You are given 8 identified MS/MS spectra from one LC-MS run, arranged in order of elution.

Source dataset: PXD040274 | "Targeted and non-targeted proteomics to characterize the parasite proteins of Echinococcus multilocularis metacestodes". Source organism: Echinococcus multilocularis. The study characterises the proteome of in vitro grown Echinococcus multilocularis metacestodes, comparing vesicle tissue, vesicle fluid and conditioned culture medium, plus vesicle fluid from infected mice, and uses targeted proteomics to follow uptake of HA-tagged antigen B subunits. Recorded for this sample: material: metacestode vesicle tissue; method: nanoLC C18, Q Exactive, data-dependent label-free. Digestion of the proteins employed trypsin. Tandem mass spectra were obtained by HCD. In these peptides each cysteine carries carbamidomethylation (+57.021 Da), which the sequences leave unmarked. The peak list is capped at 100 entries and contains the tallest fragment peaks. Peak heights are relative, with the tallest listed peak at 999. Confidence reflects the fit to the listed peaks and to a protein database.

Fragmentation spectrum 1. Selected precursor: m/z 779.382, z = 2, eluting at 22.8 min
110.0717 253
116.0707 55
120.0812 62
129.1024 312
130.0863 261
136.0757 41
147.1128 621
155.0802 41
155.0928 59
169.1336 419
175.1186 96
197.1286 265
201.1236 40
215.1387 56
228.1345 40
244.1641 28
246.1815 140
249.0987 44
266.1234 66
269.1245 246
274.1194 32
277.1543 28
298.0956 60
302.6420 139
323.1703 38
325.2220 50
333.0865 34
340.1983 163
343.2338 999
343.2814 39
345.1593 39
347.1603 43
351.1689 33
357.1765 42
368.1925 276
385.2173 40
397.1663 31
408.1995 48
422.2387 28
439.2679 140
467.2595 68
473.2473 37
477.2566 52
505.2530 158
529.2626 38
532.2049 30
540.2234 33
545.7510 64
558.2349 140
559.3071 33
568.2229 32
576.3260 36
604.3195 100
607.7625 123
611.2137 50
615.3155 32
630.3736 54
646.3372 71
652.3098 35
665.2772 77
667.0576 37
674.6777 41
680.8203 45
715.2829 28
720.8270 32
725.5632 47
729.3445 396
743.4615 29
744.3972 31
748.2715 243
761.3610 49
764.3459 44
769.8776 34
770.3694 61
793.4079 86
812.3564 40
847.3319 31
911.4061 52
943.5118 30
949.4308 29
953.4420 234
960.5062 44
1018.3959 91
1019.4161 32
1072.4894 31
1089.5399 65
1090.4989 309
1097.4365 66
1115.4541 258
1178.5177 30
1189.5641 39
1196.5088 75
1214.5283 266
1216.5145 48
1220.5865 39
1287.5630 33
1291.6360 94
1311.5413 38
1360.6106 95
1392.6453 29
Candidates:
#1 VPGNVHCFSTDPVK via the M+1 peak	0.99
Calculated mass: 1555.7453 Da | Bond coverage: 12 of 13 | Order taken from the database: T10-D11
Marked peaks: y1 at 147.1128 | y2 at 246.1815 | y3 at 343.2338 | y5 at 559.3071 | y6 at 646.3372 | y7 at 793.4079 | y8 at 953.4420 | y9 at 1090.4989 | y9^2+ at 545.7510 | y10 at 1189.5641 | y11^2+ at 652.3098 | y12 at 1360.6106 | y12^2+ at 680.8203 | y13^2+ at 729.3445 | b2 at 197.1286 | b4 at 368.1925 | b5 at 467.2595 | b6 at 604.3195 | b7 at 764.3459 | b8 at 911.4061 | b11 at 1214.5283 | b11^2+ at 607.7625 | y1-H2O at 129.1024 | y1-NH3 at 130.0863 | y3-H2O at 325.2220 | y9-H2O at 1072.4894 | y13-NH3^2+ at 720.8270 | b4-NH3 at 351.1689 | b11-H2O at 1196.5088 | b13-H2O at 1392.6453 | a2 at 169.1336 | a4 at 340.1983 | a5 at 439.2679 | a6 at 576.3260 | parent-H2O^2+ at 769.8776 | parent-NH3^2+ at 770.3694 | int(PG) at 155.0802 | int(PGN) at 269.1245 | int(HC) at 298.0956 | int(VHC) at 397.1663 | int(GNVH) at 408.1995 | int(PGNVH) at 505.2530 | int(PGNVHC) at 665.2772 | Imm-H at 110.0717 | Imm-F at 120.0812

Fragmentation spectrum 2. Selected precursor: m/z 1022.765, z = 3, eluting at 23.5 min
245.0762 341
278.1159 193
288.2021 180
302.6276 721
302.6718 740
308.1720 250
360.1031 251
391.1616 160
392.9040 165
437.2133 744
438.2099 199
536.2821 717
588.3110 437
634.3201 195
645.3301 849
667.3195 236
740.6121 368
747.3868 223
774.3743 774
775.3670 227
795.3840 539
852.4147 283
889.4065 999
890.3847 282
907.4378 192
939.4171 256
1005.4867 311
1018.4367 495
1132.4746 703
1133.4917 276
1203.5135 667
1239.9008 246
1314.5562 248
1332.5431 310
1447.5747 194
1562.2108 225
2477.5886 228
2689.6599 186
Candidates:
#1 VAHEVMQGSYNSADEDEANEDEGGNELR via the M+1 peak	0.98
Calculated mass: 3064.2588 Da | Bond coverage: 17 of 27 | Order taken from the database: V1-H3, Y10-E15, G24-E26, L27-R28
Marked peaks: y2 at 288.2021 | y5 at 588.3110 | y6 at 645.3301 | y7 at 774.3743 | y8 at 889.4065 | y9 at 1018.4367 | y10 at 1132.4746 | y11 at 1203.5135 | y12 at 1332.5431 | y13 at 1447.5747 | b3 at 308.1720 | b4 at 437.2133 | b5 at 536.2821 | b6 at 667.3195 | b7 at 795.3840 | b8 at 852.4147 | b9 at 939.4171 | y12-H2O at 1314.5562 | int(DE) at 245.0762 | int(DED) at 360.1031

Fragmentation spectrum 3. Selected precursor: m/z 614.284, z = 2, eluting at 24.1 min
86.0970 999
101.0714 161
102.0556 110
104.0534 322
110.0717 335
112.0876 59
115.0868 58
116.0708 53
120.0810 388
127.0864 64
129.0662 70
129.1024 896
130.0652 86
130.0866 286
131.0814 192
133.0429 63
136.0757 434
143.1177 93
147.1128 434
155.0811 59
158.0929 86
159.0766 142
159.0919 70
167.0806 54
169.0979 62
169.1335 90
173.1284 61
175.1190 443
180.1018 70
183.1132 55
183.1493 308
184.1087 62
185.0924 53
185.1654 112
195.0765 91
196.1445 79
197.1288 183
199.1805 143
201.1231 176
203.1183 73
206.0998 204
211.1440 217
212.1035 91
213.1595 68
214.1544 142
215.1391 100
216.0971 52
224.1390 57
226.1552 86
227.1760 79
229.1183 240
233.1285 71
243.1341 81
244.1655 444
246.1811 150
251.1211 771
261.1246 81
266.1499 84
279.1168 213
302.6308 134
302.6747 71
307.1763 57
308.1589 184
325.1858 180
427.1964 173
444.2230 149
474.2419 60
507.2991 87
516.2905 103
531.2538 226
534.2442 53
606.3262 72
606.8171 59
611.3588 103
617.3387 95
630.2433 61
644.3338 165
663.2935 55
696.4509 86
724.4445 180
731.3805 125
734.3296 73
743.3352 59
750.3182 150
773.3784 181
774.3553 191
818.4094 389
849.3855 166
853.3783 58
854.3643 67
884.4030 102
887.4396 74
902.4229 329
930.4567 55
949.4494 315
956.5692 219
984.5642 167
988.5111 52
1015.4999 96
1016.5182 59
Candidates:
#1 MFMSNTNNIR	0.95
Calculated mass: 1226.5536 Da | Bond coverage: 6 of 9 | Order taken from the database: M1-F2, N7-I9
Marked peaks: y1 at 175.1190 | y4 at 516.2905 | y5 at 617.3387 | y6 at 731.3805 | y7 at 818.4094 | y8 at 949.4494 | b2 at 279.1168 | y1-NH3 at 158.0929 | a2 at 251.1211 | Imm-L/I at 86.0970 | Imm-M at 104.0534 | Imm-R-NH3 at 112.0876 | Imm-F at 120.0810

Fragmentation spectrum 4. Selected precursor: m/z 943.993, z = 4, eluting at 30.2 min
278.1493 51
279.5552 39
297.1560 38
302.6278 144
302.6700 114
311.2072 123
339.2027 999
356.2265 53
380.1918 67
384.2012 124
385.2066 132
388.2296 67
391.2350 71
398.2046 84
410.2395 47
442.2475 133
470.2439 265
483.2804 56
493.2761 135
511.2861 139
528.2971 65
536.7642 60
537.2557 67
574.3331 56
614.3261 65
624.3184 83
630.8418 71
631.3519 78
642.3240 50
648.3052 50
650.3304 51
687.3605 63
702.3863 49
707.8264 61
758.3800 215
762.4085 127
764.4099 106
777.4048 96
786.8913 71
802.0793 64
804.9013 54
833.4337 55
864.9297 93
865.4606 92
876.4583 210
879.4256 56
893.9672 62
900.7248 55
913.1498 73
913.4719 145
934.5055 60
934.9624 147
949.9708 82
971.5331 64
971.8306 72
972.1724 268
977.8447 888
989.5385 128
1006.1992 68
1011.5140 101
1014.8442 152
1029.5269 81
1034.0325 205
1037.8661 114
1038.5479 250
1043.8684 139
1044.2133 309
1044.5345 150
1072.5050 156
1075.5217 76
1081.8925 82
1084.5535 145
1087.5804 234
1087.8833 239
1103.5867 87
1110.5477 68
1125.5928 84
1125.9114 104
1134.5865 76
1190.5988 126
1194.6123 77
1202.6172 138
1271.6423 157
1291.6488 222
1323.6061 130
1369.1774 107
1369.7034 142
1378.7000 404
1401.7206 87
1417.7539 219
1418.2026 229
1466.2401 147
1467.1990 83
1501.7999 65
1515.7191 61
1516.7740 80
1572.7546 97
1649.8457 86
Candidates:
#1 TAPQIMPTPPPVHHVTPAGIGVGHSTSNLNSTSVAAAR via the M+2 peak	0.99
Calculated mass: 3769.9322 Da | Bond coverage: 23 of 37 | Order taken from the database: T1-Q4, P11-H13, H14-V15, P17-A18, G19-I20, G21-V22, S31-T32, S33-V34, A35-R38
Marked peaks: y4 at 388.2296 | y6 at 574.3331 | y8 at 762.4085 | y9 at 876.4583 | y10 at 989.5385 | y11 at 1103.5867 | y12 at 1190.5988 | y13 at 1291.6488 | y14 at 1378.7000 | y15^2+ at 758.3800 | y16 at 1572.7546 | y16^2+ at 786.8913 | y18^2+ at 864.9297 | y20^2+ at 949.9708 | y22^2+ at 1034.0325 | y23^2+ at 1084.5535 | y25^2+ at 1202.6172 | y25^3+ at 802.0793 | y28^3+ at 913.1498 | y29^2+ at 1417.7539 | y30^2+ at 1466.2401 | y30^3+ at 977.8447 | y31^2+ at 1516.7740 | y31^3+ at 1011.5140 | y32^3+ at 1043.8684 | b4 at 398.2046 | b5 at 511.2861 | b6 at 642.3240 | y10-H2O at 971.5331 | y24-NH3^2+ at 1125.5928 | b4-H2O at 380.1918 | b5-H2O at 493.2761 | b6-H2O at 624.3184 | int(APQ) at 297.1560 | int(PQI) at 339.2027 | int(PPPV) at 391.2350 | int(APQI) at 410.2395 | int(PQIM) at 470.2439

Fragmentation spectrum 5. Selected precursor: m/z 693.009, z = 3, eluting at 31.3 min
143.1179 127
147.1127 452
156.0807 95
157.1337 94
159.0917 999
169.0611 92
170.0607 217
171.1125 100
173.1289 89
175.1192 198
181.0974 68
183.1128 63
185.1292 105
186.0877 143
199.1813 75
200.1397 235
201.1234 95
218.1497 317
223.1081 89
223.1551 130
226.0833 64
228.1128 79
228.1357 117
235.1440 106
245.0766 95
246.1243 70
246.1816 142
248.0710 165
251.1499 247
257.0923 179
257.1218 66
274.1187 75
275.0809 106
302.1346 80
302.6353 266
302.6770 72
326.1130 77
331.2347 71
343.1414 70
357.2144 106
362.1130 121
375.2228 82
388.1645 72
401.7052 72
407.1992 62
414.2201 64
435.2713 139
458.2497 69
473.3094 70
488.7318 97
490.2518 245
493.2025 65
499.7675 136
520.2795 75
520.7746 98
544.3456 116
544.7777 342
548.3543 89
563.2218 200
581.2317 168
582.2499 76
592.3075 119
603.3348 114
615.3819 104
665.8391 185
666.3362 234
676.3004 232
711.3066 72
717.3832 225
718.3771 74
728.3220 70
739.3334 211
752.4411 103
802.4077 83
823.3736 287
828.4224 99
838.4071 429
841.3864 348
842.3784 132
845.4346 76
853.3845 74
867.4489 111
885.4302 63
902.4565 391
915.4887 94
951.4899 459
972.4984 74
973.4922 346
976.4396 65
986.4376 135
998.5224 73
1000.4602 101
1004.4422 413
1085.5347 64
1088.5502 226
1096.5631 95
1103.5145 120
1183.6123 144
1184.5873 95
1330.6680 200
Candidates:
#1 EGQEHIFYVAGQNIDEVK via the M+1 peak	0.99
Calculated mass: 2074.9960 Da | Bond coverage: 12 of 17 | Order taken from the database: E1-H5, I6-F7
Marked peaks: y1 at 147.1127 | y2 at 246.1816 | y3 at 375.2228 | y4 at 490.2518 | y5 at 603.3348 | y6 at 717.3832 | y7 at 845.4346 | y8 at 902.4565 | y9 at 973.4922 | b5 at 581.2317 | b7 at 841.3864 | b8 at 1004.4422 | b9 at 1103.5145 | y3-H2O at 357.2144 | y7-H2O^2+ at 414.2201 | y8-NH3 at 885.4302 | b2-H2O at 169.0611 | b5-H2O at 563.2218 | b6-H2O at 676.3004 | b7-H2O at 823.3736 | b8-H2O at 986.4376 | int(VAG) at 228.1357

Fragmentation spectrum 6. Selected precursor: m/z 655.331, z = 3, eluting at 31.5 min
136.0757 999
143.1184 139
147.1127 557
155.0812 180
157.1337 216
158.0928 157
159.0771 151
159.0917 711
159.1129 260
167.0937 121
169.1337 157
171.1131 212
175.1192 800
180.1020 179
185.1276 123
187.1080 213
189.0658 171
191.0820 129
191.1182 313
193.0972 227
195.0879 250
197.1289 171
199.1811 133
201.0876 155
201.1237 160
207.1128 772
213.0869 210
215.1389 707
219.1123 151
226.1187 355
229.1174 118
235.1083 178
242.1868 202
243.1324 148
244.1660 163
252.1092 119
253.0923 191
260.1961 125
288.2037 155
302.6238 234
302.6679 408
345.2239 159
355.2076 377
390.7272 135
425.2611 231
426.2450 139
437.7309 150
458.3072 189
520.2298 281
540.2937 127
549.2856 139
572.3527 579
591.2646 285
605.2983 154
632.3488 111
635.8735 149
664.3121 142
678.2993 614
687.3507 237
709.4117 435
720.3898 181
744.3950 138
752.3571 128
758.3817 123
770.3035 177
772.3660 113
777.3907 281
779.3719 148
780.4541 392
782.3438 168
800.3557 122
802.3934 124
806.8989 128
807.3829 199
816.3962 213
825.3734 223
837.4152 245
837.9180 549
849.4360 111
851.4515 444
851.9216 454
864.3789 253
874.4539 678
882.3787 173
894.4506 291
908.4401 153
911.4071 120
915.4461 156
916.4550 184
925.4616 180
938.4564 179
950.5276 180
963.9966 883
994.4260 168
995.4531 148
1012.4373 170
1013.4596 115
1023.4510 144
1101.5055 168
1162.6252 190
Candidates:
#1 EIFGHDTPDVAAHNLGLR via the M+2 peak	0.90
Calculated mass: 1960.9755 Da | Bond coverage: 13 of 17 | Order taken from the database: E1-I2, F3-G4, H5-D6, P8-D9
Marked peaks: y1 at 175.1192 | y2 at 288.2037 | y3 at 345.2239 | y4 at 458.3072 | y5 at 572.3527 | y6 at 709.4117 | y6^2+ at 355.2076 | y7 at 780.4541 | y7^2+ at 390.7272 | y8^2+ at 426.2450 | y11 at 1162.6252 | y12^2+ at 632.3488 | y14^2+ at 758.3817 | b2 at 243.1324 | b7 at 800.3557 | b9 at 1012.4373 | b17^2+ at 894.4506 | y1-NH3 at 158.0928 | y16-NH3^2+ at 851.9216 | b7-H2O at 782.3438 | b9-H2O at 994.4260 | a2 at 215.1389 | a7 at 772.3660

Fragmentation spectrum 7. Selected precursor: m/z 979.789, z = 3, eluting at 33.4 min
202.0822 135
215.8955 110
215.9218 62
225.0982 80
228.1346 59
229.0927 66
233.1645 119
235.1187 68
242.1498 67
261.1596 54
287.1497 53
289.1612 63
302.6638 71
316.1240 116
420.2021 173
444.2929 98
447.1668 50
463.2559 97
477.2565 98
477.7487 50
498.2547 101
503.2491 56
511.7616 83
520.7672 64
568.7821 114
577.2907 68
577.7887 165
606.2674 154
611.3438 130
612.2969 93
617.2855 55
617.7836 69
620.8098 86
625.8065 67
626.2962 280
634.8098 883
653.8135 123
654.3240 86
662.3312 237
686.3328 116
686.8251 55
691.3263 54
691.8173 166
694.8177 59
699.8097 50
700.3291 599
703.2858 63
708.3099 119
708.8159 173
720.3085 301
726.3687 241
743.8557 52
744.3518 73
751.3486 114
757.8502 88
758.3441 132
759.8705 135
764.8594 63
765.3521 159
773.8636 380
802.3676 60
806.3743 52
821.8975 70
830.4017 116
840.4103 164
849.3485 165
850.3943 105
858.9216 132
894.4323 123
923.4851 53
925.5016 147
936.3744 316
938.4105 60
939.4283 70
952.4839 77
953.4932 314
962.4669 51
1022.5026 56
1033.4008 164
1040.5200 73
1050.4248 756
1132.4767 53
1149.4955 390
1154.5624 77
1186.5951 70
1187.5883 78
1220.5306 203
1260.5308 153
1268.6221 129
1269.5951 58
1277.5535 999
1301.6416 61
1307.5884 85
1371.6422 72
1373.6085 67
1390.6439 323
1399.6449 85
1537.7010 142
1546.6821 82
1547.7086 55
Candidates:
#1 FRGHLDNISNNMFIGAVNSENGEMNR via the M+1 peak	0.99
Calculated mass: 2935.3454 Da | Bond coverage: 20 of 25 | Order taken from the database: F1-H4, G22-E23, N25-R26
Marked peaks: y2 at 289.1612 | y3 at 420.2021 | y5 at 606.2674 | y6 at 720.3085 | y7 at 849.3485 | y8 at 936.3744 | y9 at 1050.4248 | y10 at 1149.4955 | y11 at 1220.5306 | y12 at 1277.5535 | y13 at 1390.6439 | y14 at 1537.7010 | b4 at 498.2547 | b5 at 611.3438 | b6 at 726.3687 | b7 at 840.4103 | b8 at 953.4932 | b8^2+ at 477.2565 | b9 at 1040.5200 | b9^2+ at 520.7672 | b10 at 1154.5624 | b10^2+ at 577.7887 | b11 at 1268.6221 | b11^2+ at 634.8098 | b12 at 1399.6449 | b12^2+ at 700.3291 | b13^2+ at 773.8636 | b14^2+ at 830.4017 | b15^2+ at 858.9216 | b16^2+ at 894.4323 | y6-NH3 at 703.2858 | y9-NH3 at 1033.4008 | y10-NH3 at 1132.4767 | y12-NH3 at 1260.5308 | y13-NH3 at 1373.6085 | y13-H2O^2+ at 686.8251 | b2-NH3 at 287.1497 | b9-H2O at 1022.5026 | b9-H2O^2+ at 511.7616 | b10-H2O^2+ at 568.7821 | b11-H2O^2+ at 625.8065 | b11-NH3^2+ at 626.2962 | b12-H2O^2+ at 691.3263 | b12-NH3^2+ at 691.8173 | b13-H2O^2+ at 764.8594 | b13-NH3^2+ at 765.3521 | b14-NH3^2+ at 821.8975 | b15-NH3^2+ at 850.3943 | a8 at 925.5016 | int(SN) at 202.0822 | int(NI) at 228.1346 | int(NN) at 229.0927 | int(FI-CO) at 233.1645 | int(IGA) at 242.1498 | int(FI) at 261.1596 | int(SNN) at 316.1240 | int(SNNM) at 447.1668

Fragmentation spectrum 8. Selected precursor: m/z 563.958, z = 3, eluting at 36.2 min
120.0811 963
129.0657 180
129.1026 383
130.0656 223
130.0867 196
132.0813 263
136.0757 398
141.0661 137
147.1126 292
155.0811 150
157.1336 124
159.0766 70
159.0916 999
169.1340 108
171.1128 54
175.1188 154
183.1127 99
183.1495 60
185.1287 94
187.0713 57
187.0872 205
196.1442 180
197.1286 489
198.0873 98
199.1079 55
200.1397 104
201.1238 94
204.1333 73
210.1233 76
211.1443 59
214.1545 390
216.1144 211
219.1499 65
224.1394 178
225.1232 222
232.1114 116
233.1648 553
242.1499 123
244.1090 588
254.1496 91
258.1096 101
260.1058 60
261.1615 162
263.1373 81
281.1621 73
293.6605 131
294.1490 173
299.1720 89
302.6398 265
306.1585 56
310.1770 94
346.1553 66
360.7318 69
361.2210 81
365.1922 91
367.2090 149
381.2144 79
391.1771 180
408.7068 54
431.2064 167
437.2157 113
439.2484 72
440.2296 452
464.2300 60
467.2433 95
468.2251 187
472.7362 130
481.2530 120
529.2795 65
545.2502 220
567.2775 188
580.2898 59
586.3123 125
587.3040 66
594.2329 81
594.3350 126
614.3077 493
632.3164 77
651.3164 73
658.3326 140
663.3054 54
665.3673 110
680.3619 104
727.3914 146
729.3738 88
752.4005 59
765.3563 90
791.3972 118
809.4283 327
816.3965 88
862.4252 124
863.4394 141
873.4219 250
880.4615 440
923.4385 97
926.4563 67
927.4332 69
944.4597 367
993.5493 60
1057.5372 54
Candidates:
#1 QLGWFIAGSALNHM(ox)K via the M+1 peak	0.99
Calculated mass: 1687.8504 Da | Bond coverage: 12 of 14 | Order taken from the database: Q1-L2, W4-F5
Marked peaks: y1 at 147.1126 | y2 at 294.1490 | y3 at 431.2064 | y4 at 545.2502 | y5 at 658.3326 | y6 at 729.3738 | y6^2+ at 365.1922 | y7 at 816.3965 | y7^2+ at 408.7068 | y8 at 873.4219 | y8^2+ at 437.2157 | y9 at 944.4597 | y9^2+ at 472.7362 | y10 at 1057.5372 | y10^2+ at 529.2795 | b2 at 242.1499 | b3 at 299.1720 | b5 at 632.3164 | y1-H2O at 129.1026 | y1-NH3 at 130.0867 | y3-CH4SO at 367.2090 | y4-CH4SO at 481.2530 | y5-CH4SO at 594.3350 | y7-CH4SO at 752.4005 | y8-CH4SO at 809.4283 | y9-CH4SO at 880.4615 | y9-H2O at 926.4563 | y9-NH3 at 927.4332 | y9-NH3^2+ at 464.2300 | y10-CH4SO at 993.5493 | b2-H2O at 224.1394 | b2-NH3 at 225.1232 | b3-H2O at 281.1621 | b4-H2O at 467.2433 | b4-NH3 at 468.2251 | b5-H2O at 614.3077 | b6-H2O at 727.3914 | a2 at 214.1545 | int(GWF) at 391.1771 | Imm-F at 120.0811 | Imm-W at 159.0916